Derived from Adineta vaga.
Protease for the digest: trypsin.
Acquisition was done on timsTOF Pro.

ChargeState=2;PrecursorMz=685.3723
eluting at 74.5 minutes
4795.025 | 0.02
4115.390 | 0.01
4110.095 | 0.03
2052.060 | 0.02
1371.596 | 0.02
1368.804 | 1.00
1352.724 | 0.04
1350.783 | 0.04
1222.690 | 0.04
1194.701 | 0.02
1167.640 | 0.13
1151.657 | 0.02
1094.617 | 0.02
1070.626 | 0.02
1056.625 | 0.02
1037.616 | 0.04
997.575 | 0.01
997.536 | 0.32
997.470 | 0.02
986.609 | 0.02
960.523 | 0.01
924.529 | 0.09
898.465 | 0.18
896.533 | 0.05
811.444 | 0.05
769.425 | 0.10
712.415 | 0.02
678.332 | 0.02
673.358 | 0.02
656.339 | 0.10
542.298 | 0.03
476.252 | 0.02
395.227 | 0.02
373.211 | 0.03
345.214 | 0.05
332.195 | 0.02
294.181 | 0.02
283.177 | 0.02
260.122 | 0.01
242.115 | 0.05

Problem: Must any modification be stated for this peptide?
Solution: No, there is none to report.

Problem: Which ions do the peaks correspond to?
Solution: y2 +FK (294.181), y3 +T (395.227), y4 +F (542.298), y5 +N (656.339), y6 +I (769.425), y7 +E (898.465), y8 +V (997.536), y10 +GI (1167.640), b3 +TTG (260.122), b4 +I (373.211), b3-H2O (242.115), a4 (345.214), INFT internal (476.252)

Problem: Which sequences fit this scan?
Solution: TTGIVEINFTFK
P(correct): 99%